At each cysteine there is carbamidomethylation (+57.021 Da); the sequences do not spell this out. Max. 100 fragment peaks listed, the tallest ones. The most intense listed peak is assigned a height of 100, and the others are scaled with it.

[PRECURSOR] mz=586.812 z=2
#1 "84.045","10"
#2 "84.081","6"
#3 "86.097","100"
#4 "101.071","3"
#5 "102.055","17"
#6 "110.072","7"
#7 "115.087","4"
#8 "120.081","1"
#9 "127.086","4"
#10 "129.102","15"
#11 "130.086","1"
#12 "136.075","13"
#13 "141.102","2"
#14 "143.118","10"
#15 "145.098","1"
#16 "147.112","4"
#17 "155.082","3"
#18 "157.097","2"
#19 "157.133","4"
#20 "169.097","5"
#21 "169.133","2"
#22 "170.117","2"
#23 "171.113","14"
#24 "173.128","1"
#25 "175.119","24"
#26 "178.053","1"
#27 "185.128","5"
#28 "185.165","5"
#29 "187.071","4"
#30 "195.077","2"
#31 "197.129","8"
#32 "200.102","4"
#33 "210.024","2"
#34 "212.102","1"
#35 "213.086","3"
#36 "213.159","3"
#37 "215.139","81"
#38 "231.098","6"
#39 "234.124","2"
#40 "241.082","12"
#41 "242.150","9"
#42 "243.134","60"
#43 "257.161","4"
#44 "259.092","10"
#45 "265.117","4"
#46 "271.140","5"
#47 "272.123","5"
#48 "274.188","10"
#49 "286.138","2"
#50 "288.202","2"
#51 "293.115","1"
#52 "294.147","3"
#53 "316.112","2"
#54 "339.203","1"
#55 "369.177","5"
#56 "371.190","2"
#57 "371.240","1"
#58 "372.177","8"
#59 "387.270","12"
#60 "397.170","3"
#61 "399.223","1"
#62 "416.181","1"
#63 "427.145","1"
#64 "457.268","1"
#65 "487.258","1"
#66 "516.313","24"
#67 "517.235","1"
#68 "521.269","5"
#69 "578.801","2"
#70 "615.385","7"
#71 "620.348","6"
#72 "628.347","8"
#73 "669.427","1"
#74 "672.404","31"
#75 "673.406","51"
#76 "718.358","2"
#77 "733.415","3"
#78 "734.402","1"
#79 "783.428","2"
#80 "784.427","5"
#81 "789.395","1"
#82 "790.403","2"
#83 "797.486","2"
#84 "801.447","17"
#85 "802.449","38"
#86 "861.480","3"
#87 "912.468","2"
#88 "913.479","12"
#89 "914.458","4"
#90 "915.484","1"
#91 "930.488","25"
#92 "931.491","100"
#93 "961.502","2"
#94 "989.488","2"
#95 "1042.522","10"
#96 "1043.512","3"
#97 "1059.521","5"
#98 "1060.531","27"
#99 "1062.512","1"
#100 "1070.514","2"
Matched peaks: y1 175.119 | y2 274.188 | y3 387.270 | y4 516.313 | y5 615.385 | y6 672.404 | y7 801.447 | y8 930.488 | b2 243.134 | b3 372.177 | y2-NH3 257.161 | y7-NH3 784.427 | y9-H2O++ 521.269 | a2 215.139 | internal GV-CO 129.102 | internal GV 157.097 | internal IV-CO 185.165 | internal EG 187.071 | internal IV 213.159 | internal EE-CO 231.098 | internal EE-H2O 241.082 | internal EE 259.092 | internal EGV 286.138 | internal EEG 316.112 | internal GVEI 399.223 | E-H2O immonium 84.045 | L/I immonium 86.097 | E immonium 102.055
Sequence: LEEEGVEIVR, confident, 99%
Elemental formula: C50H85N13O19
Matched intensity: 52%
Bond coverage: 8 of 9
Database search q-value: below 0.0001
Residues the ladder does not order: L1-E2

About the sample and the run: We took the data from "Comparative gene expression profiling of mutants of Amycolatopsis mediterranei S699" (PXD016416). The analysed material came from Amycolatopsis mediterranei S699. Sample details: material: cells. Peptides were generated by digestion with trypsin. Mass spectrometer: Q Exactive.